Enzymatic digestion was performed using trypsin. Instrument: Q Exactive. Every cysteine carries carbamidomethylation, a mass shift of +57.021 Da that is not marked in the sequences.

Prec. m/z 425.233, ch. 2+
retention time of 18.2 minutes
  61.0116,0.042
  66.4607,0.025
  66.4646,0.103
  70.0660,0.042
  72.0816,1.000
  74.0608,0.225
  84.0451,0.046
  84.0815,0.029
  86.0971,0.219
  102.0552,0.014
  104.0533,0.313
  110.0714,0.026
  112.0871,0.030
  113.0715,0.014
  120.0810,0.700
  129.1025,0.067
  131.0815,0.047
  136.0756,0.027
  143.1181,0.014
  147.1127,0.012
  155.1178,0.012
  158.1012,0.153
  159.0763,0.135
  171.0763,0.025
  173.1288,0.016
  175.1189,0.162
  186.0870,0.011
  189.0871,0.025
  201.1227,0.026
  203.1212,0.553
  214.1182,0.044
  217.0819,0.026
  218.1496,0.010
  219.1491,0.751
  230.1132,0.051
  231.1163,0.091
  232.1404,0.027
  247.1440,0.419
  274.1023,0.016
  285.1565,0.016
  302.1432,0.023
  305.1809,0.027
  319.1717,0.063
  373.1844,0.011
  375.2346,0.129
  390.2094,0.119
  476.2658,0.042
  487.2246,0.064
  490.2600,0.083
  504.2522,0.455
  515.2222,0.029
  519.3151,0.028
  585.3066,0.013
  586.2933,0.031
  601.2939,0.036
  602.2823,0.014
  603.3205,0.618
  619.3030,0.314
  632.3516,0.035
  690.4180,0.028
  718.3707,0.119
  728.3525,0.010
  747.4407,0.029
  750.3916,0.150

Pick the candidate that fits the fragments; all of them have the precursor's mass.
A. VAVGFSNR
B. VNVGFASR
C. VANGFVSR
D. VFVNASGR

VFVNASGR, choice D. Matching b and y ions: 2 for A, 3 for B, 3 for C and 8 for D.

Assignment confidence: confident
Fragment matches: 72.0816 -> immonium V | 112.0871 -> immonium R-17 | 120.0810 -> immonium F | 131.0815 -> internal-AS-28 | 159.0763 -> internal-AS | 175.1189 -> y1 | 186.0870 -> internal-NA | 214.1182 -> internal-VN | 219.1491 -> a2 | 232.1404 -> y2 | 247.1440 -> b2 | 285.1565 -> internal-VNA | 302.1432 -> y3-17 | 319.1717 -> y3 | 373.1844 -> y4-17 | 390.2094 -> y4 | 487.2246 -> y5-17 | 504.2522 -> y5 | 585.3066 -> y6-18 | 586.2933 -> y6-17 | 601.2939 -> b6-17 | 603.3205 -> y6 | 750.3916 -> y7